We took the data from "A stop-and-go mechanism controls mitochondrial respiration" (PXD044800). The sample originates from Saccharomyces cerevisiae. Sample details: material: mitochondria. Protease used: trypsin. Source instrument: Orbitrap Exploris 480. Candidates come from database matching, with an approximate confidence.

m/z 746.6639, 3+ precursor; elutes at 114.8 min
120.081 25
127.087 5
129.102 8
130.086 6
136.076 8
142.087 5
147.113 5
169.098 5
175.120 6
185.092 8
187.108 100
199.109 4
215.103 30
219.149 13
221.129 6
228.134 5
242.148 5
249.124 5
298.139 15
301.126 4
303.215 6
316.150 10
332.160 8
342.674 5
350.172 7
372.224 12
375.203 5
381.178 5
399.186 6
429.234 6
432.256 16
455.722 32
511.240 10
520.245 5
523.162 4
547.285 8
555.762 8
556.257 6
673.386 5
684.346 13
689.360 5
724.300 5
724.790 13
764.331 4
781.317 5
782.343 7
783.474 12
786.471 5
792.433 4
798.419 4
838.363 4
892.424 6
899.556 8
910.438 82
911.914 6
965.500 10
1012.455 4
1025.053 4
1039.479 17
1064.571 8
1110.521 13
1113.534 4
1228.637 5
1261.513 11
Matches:
1. DVTTFLNWC(+47.98)AEPEHDERK	90%
Modifications: trioxidation on C9 | Molecular formula: C95H140N26O35S | Theoretical neutral mass: 2236.9695 Da | Precursor error: +0.2 ppm | Bonds covered: 13 of 17 | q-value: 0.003 | Protein match: Cytochrome c1, heme protein, mitochondrial (CYT1, P07143) | Taxon: Saccharomyces cerevisiae | Precursor neutral mass: 2236.970 Da | Residues whose order the peaks leave open: D1-V2, T4-L6, P12-E13
Interpreted peaks:
120.081 25 Imm-F
127.087 5 ?
129.102 8 y1-H2O
130.086 6 y1-NH3
136.076 8 ?
142.087 5 ?
147.113 5 y1
169.098 5 ?
175.120 6 ?
185.092 8 ?
187.108 100 a2
199.109 4 ?
215.103 30 b2
219.149 13 ?
221.129 6 int TF-CO
228.134 5 int LN
242.148 5 ?
249.124 5 int TF
298.139 15 b3-H2O
301.126 4 ?
303.215 6 y2
316.150 10 b3
332.160 8 int TTF-H2O
342.674 5 y5++
350.172 7 int TTF
372.224 12 ?
375.203 5 int FLN
381.178 5 ?
399.186 6 b4-H2O
429.234 6 ?
432.256 16 y3
455.722 32 y7++
511.240 10 y8-H2O++
520.245 5 y8++
523.162 4 int NWC(+47.98)A
547.285 8 y4
555.762 8 y9++
556.257 6 ?
673.386 5 ?
684.346 13 y5
689.360 5 ?
724.300 5 y11++
724.790 13 ?
764.331 4 int PEHDER
781.317 5 y12++
782.343 7 ?
783.474 12 ?
786.471 5 ?
792.433 4 ?
798.419 4 ?
838.363 4 ?
892.424 6 y7-H2O
899.556 8 ?
910.438 82 y7
911.914 6 ?
965.500 10 ?
1012.455 4 ?
1025.053 4 ?
1039.479 17 y8
1064.571 8 ?
1110.521 13 y9
1113.534 4 ?
1228.637 5 ?
1261.513 11 y10